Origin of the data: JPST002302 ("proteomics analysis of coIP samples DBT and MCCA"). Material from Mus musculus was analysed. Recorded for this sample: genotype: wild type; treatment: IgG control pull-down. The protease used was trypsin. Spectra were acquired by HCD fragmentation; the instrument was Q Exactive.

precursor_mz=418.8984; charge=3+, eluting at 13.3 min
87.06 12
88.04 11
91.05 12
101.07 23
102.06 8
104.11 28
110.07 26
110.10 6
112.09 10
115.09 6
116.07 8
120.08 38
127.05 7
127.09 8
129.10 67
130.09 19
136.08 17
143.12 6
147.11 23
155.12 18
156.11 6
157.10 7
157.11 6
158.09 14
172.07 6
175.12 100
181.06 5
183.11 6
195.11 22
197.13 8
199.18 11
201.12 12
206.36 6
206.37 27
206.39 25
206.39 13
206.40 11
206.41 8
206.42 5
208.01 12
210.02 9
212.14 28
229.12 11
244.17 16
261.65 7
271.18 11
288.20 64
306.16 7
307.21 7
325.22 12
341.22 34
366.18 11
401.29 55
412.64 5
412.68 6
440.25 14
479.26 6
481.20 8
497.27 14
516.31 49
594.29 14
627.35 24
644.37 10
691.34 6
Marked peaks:
175.12,y1+
288.20,y2+
401.29,y3+
516.31,y4+
644.37,y5+
212.14,b2+
325.22,b3+
440.25,b4+
497.27,b5+
306.16,b6++
157.11,y1-H2O+
158.09,y1-NH3+
271.18,y2-NH3+
627.35,y5-NH3+
195.11,b2-NH3+
307.21,b3-H2O+
479.26,b5-H2O+
594.29,b6-NH3+
172.07,internal GN
201.12,internal LD-CO
229.12,internal LD
87.06,immonium N
88.04,immonium D
101.07,immonium Q
112.09,immonium R-NH3
Top hit: [Delta:H(2)C(2)]-GKLDGNQDLIR, probability 90%
Modifications: an acetaldehyde adduct on the N-terminus
Calculated monoisotopic mass: 1253.6728 Da
Bond coverage: 9 of 10
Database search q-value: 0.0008
Protein match: Isocitrate dehydrogenase [NADP], mitochondrial (Idh2, P54071)
Location: 383-393
Organism: Mus musculus
Precursor neutral mass: 1253.673 Da